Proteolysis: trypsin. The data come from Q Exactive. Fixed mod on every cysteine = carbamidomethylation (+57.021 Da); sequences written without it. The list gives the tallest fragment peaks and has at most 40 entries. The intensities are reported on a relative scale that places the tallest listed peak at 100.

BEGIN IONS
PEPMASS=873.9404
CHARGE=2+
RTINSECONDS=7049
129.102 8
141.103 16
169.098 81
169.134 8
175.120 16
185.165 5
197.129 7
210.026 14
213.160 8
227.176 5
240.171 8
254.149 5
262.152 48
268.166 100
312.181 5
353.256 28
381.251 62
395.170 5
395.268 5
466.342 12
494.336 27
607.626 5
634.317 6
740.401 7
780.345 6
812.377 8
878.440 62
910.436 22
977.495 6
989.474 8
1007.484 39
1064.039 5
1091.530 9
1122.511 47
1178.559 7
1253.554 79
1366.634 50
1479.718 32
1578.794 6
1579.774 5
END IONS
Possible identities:
1. PAVLLMDEPFSGLDSR, probability 0.99
Theoretical neutral mass: 1745.8658 Da | Precursor error: +0.2 ppm | Matched intensity: 85% | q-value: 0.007
Fragment ions: 141.10 (a2), 169.10 (b2), 175.12 (y1), 185.17 (internal VL-28), 213.16 (internal VL), 227.18 (internal LL), 240.17 (a3), 262.15 (y2), 268.17 (b3), 353.26 (a4), 381.25 (b4), 466.34 (a5), 494.34 (b5), 634.32 (y6), 740.40 (b7), 878.44 (y8), 989.47 (y9-18), 1007.48 (y9), 1122.51 (y10), 1253.55 (y11), 1366.63 (y12), 1479.72 (y13), 1578.79 (y14)